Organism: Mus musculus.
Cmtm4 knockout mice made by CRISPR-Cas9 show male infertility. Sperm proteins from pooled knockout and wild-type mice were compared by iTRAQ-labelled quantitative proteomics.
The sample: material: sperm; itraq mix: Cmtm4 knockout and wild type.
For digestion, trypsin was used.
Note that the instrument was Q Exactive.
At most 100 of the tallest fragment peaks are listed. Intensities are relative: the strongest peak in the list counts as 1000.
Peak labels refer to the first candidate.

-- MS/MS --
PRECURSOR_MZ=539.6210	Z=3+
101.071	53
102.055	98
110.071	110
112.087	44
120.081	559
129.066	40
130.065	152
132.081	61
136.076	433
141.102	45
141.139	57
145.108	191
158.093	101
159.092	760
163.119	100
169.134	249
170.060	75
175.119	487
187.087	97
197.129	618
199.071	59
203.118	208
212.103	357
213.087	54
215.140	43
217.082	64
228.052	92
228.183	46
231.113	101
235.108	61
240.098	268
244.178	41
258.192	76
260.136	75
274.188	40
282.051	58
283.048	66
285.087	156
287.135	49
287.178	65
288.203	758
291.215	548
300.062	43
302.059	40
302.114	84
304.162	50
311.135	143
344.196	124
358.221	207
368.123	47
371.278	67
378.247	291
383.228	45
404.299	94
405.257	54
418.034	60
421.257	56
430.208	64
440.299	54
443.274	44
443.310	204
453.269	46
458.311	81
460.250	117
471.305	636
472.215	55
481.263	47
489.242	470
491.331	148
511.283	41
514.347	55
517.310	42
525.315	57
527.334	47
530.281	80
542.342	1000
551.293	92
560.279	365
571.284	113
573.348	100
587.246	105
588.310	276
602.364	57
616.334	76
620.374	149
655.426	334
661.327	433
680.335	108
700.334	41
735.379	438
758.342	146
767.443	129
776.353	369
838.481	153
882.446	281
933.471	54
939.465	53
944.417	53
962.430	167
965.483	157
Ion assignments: 175.119: y1; 304.162: y2; 489.242: y4; 560.279: y5; 661.327: y6; 776.353: y7; 962.430: y8; 244.178: b1; 358.221: b2; 471.305: b3; 542.342: b4; 655.426: b5; 158.093: y1-NH3; 287.135: y2-NH3; 472.215: y4-NH3; 758.342: y7-H2O; 944.417: y8-H2O; 525.315: b4-NH3; 443.310: a3; 514.347: a4; 101.071: immonium Q; 102.055: immonium E; 112.087: immonium R-NH3; 159.092: immonium W; 145.108: intact tag
Sequence: [+144.1021]-VNLAIWDTAGQER
Confidence in the match: 0.99
Mods: an iTRAQ 4-plex tag on the N-terminus; Chemical formula: C68[13C]3H113N20[15N]O22; Explained intensity: 39%; Backbone bonds with an ion: 11 of 12; Source protein: Ras-related protein Rab-21 (Rab21, P35282); Location: 66-78; Precursor neutral mass: 1615.841 Da